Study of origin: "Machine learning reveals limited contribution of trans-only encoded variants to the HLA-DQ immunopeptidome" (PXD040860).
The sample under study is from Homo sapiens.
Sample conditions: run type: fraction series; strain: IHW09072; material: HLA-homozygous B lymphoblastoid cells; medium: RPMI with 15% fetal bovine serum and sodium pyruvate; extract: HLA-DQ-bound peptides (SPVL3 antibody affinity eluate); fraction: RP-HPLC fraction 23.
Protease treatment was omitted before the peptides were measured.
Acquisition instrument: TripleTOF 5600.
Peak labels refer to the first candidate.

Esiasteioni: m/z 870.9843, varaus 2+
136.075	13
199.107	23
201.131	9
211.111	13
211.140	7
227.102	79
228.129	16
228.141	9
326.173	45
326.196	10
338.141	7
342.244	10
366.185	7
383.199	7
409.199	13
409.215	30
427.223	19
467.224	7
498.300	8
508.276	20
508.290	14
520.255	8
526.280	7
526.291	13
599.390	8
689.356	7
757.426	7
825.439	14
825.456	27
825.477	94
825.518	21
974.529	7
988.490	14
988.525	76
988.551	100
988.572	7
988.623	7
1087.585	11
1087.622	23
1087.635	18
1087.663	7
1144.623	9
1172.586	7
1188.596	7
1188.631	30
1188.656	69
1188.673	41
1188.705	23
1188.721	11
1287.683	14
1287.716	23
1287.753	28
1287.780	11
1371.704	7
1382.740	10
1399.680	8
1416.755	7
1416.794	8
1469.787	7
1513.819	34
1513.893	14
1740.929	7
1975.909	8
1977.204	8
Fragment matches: y3+ +PLL = 342.244 | y5+ +RT = 599.390 | y7+ +PE = 825.477 | y8+ +Y = 988.551 | y9+ +V = 1087.622 | y10+ +T = 1188.656 | y11+ +V = 1287.716 | y12+ +E = 1416.755 | y13+ +P = 1513.819 | y13++ = 757.426 | b2-NH3+ = 211.111 | PEV internal = 326.173 | PEVTV internal = 526.291 | immonium Y = 136.075
Interpretation: VQPEVTVYPERTPLL (prob. 0.99)
Calculated monoisotopic mass: 1739.9458 Da; Explained intensity: 37%; Backbone bonds with an ion: 9 of 14; Residues whose order the peaks leave open: V1-Q2, P9-E10, R11-T12, P13-L15